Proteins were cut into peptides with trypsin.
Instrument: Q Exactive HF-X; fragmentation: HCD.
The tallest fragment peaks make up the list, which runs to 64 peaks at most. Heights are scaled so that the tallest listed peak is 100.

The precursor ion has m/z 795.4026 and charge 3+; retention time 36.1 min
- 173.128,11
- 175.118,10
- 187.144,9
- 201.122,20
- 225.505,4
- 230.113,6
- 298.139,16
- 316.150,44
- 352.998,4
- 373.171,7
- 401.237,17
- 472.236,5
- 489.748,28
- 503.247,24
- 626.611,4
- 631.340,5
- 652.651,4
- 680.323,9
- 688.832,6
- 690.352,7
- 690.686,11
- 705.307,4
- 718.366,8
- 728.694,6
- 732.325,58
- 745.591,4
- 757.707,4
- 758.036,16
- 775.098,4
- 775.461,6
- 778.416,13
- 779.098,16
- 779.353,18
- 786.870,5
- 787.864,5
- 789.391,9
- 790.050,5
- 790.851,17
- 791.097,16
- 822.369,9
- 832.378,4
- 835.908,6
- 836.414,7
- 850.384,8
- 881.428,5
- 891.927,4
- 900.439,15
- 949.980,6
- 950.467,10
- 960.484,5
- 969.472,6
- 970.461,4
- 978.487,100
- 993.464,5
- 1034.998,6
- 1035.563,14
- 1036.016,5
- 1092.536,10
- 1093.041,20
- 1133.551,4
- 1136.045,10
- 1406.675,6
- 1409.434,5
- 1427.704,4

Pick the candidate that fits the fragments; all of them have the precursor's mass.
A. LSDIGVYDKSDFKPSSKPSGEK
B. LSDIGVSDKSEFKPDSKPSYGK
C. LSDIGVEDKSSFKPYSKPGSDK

C. Matched ions (b and y): 7 for A, 9 for B and 15 for C.

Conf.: 99%
Peak identities: 503.247: y5, 631.340: y6, 718.366: y7, 881.428: y8, 978.487: y9, 489.748: y9++, 1427.704: y13, 778.416: y14++, 835.908: y15++, 900.439: y16++, 949.980: y17++, 690.352: y19+++, 1092.536: y20++, 728.694: y20+++, 1136.045: y21++, 757.707: y21+++, 201.122: b2, 316.150: b3, 960.484: y9-H2O, 891.927: y16-NH3++, 969.472: y18-H2O++, 298.139: b3-H2O, 173.128: a2, 789.391: precursor-H2O+++, 373.171: int EDK, 472.236: int VEDK, 690.686: y19+++ 13C, 836.414: y15++ 13C, 1093.041: y20++ 13C